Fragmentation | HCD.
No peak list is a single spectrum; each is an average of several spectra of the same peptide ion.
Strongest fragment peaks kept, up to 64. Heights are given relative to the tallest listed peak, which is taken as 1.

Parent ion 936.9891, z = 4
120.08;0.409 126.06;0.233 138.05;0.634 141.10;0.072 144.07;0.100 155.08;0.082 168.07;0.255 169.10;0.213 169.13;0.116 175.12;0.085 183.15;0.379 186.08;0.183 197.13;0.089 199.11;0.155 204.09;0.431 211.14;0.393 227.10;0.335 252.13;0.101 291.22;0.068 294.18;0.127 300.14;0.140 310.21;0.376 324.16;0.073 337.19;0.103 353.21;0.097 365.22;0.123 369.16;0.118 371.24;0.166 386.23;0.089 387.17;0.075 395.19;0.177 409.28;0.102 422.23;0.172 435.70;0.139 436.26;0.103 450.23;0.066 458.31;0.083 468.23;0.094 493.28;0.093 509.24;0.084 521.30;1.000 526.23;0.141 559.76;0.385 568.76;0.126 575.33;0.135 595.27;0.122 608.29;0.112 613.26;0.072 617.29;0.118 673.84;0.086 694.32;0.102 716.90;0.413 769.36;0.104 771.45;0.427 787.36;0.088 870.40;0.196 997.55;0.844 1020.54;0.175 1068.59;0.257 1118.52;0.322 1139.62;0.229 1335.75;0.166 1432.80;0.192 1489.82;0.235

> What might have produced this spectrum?
[iTRAQ4plex]-HAS[Phospho]VPATFTPIVVPEPAMSVGPPVAAPEPVGFPVR
Reliability: 98%
Runners-up: nothing close

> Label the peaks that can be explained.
{"120.08": "immonium F", "141.10": "int. PA-CO", "155.08": "int. GP", "169.10": "int. PA", "169.13": "int. VP-CO", "175.12": "y1", "183.15": "int. PI-CO", "197.13": "int. VP", "199.11": "int. TP", "211.14": "int. PI", "227.10": "int. PE", "252.13": "int. GPP", "294.18": "int. PPV", "300.14": "int. PAM", "310.21": "int. PIV", "324.16": "int. PEP", "353.21": "b2", "365.22": "int. PPVA", "371.24": "y3", "386.23": "y7++", "387.17": "int. PAMS", "395.19": "int. PEPA", "409.28": "int. PIVV", "422.23": "b3-H3PO4", "435.70": "b7-H2O++", "436.26": "int. PPVAA", "509.24": "b8-H2O++", "521.30": "b4-H3PO4", "526.23": "int. PEPAM", "559.76": "b9-H2O++", "568.76": "b9++", "575.33": "y5", "608.29": "b10-H2O++", "613.26": "int. PEPAMS", "617.29": "b10++", "673.84": "b11++", "716.90": "y14++", "769.36": "b6-H2O", "771.45": "y7", "787.36": "b6", "870.40": "b7-H2O", "997.55": "y9", "1068.59": "y10", "1118.52": "b9-H2O", "1139.62": "y11", "1335.75": "y13", "1432.80": "y14", "1489.82": "y15"}

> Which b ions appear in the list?
b2, b6, b9, b10 and b11.

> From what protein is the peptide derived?
Rho guanine nucleotide exchange factor 17 (Arhgef17, Q80U35), residues 951 to 985.

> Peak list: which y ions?
y1, y3, y5, y7, y9, y10, y11, y13, y14 and y15.